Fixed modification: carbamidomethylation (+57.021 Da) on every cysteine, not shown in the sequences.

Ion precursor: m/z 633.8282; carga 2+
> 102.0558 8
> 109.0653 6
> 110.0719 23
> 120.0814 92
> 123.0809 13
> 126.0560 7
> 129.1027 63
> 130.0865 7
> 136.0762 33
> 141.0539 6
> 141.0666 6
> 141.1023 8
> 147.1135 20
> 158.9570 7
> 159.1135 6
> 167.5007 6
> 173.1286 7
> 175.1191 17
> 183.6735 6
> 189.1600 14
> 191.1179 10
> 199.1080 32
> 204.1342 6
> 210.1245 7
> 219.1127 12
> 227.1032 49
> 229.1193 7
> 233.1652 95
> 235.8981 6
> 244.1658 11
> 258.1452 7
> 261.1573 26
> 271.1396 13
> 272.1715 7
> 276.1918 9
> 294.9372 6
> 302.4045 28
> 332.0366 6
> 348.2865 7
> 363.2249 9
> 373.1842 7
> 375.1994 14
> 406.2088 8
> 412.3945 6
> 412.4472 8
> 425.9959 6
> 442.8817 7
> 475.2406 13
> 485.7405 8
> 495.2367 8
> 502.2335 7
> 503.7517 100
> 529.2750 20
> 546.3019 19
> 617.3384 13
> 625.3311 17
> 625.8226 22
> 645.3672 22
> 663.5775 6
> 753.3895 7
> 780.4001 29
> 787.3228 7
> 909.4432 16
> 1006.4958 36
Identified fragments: 147.1135 (y1), 375.1994 (y3), 617.3384 (y4), 780.4001 (y5), 909.4432 (y6), 261.1573 (b2), 1006.4958 (b7), 503.7517 (b7++), 129.1027 (y1-H2O), 130.0865 (y1-NH3), 495.2367 (b7-NH3++), 233.1652 (a2), 199.1080 (int(PE-CO)), 227.1032 (int(PE)), 406.2088 (int(YK(+114.04))), 102.0558 (imm. E), 120.0814 (imm. F), 136.0762 (imm. Y)
Putative peptide: LFPEYK(+114.04)NNK [0.99]
Calculated mass: 1265.6404 Da
Intensity explained: 58%
Protein match: Lysosomal protective protein (CTSA, P10619)
Observed mass: 1265.642 Da

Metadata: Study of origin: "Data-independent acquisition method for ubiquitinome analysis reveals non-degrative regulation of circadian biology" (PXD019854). Derived from Homo sapiens. Protease: trypsin. The instrument in this experiment was Q Exactive; ions were fragmented by HCD.